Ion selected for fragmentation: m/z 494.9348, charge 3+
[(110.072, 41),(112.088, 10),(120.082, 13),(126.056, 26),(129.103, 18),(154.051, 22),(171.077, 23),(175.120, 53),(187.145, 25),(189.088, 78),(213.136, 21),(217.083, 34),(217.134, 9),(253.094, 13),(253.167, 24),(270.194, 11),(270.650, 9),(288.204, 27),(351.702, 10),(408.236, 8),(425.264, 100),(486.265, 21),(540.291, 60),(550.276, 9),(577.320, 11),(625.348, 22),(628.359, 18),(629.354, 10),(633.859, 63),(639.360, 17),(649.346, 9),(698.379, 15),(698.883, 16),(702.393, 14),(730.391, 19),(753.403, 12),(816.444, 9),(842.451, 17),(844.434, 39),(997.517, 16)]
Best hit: SELRPFNVDHLR (almost certain, 99%)
Formula: C65H103N21O19 | Theoretical neutral mass: 1481.7739 Da | Precursor error: +5.8 ppm | Intensity explained: 77% | Backbone bonds with an ion: 10 of 11 | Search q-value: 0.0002 | Order not shown by the fragments: P5-F6
Annotation: 110.072 imm. H, 112.088 imm. R-NH3, 120.082 imm. F, 175.120 y1, 189.088 a2, 213.136 y3(2+), 217.083 b2, 253.094 internal DH, 270.194 y2-H2O, 270.650 y4(2+), 288.204 y2, 408.236 y3-NH3, 425.264 y3, 486.265 b4, 540.291 y4, 577.320 y9(2+), 625.348 y10-NH3(2+), 633.859 y10(2+), 639.360 y5, 698.379 y11(2+), 698.883 y11(2+) iso1, 702.393 a6, 730.391 b6, 753.403 y6, 816.444 a7, 844.434 b7, 997.517 y8

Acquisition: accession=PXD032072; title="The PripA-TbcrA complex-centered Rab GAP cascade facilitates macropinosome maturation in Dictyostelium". The sample was obtained from Dictyostelium discoideum. Digested with trypsin. Spectra were acquired by HCD fragmentation; the instrument was Q Exactive.